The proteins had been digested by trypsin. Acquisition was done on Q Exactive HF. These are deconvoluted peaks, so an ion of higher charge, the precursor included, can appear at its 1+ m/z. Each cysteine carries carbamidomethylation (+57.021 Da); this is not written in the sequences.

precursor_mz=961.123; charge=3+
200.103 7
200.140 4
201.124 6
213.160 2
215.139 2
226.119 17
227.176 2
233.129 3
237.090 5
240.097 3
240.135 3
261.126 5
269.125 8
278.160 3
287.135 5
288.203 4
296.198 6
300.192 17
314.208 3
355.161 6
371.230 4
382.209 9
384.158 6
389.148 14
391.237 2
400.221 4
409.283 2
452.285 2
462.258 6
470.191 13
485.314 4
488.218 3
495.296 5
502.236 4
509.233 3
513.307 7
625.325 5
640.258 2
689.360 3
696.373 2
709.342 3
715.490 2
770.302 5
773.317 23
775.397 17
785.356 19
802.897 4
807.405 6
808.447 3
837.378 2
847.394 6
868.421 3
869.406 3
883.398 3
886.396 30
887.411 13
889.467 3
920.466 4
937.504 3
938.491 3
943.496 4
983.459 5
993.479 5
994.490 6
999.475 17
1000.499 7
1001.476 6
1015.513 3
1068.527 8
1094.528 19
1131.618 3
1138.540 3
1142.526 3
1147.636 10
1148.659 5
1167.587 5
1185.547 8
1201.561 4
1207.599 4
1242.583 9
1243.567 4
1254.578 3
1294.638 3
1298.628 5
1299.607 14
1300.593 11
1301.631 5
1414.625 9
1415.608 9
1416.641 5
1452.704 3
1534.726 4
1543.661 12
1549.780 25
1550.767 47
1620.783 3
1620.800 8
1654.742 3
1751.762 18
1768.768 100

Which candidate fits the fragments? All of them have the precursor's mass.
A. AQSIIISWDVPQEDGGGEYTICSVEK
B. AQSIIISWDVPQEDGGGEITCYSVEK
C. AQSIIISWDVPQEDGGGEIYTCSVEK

Select B (AQSIIISWDVPQEDGGGEITCYSVEK). Looking at matched b and y ions, we get 12 for A, 15 for B and 13 for C.

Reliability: 0.99
Assignments: b2 200.10, b3-H2O 269.13, b3 287.14, int. SII-H2O 296.20, int. SII 314.21, int. PQE 355.16, b4-H2O 382.21, int. SWD 389.15, b4 400.22, y4 462.26, int. PQED 470.19, int. SWDV 488.22, b5-H2O 495.30, b5 513.31, y5 625.33, y6 785.36, y7 886.40, y8 999.48, y10 1185.55, y11 1242.58, y12 1299.61, y13 1414.63, y14 1543.66, y16-NH3 1751.76, y16 1768.77